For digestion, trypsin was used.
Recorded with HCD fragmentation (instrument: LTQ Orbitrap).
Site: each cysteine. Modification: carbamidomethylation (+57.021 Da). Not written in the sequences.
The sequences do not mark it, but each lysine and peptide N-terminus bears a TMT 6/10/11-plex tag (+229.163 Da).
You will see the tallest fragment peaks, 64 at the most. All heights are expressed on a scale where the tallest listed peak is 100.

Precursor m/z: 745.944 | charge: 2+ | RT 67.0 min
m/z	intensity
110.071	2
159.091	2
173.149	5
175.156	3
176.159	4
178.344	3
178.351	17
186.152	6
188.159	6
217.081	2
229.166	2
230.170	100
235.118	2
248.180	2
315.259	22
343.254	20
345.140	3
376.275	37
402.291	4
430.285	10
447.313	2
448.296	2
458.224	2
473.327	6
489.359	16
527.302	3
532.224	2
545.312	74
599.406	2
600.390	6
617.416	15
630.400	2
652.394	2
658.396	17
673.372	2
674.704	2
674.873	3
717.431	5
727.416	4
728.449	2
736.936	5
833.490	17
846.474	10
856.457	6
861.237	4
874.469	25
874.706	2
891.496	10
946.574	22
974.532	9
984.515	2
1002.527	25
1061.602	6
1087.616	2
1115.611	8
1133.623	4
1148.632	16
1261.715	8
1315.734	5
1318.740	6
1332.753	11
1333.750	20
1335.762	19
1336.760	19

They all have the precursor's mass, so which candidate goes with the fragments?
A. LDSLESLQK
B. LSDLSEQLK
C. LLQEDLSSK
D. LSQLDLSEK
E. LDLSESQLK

Chosen: B (LSDLSEQLK).

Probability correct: 99%
Interpreted peaks: internal SE (217.08), cleaved tag (230.17), a1 (315.26), b1 (343.25), internal SEQ (345.14), y1 (376.28), a2 (402.29), b2 (430.29), internal LSEQ (458.22), y2 (489.36), b3-H2O (527.30), b3 (545.31), y3-H2O (599.41), y3-NH3 (600.39), y3 (617.42), a4 (630.40), b4 (658.40), b5-H2O (727.42), y4-H2O (728.45), prec-H2O++ (736.94), y5 (833.49), a6 (846.47), b6-H2O (856.46), b6 (874.47), y6 (946.57), a7 (974.53), b7-H2O (984.52), b7 (1002.53), y7 (1061.60), a8 (1087.62), b8 (1115.61), y8 (1148.63)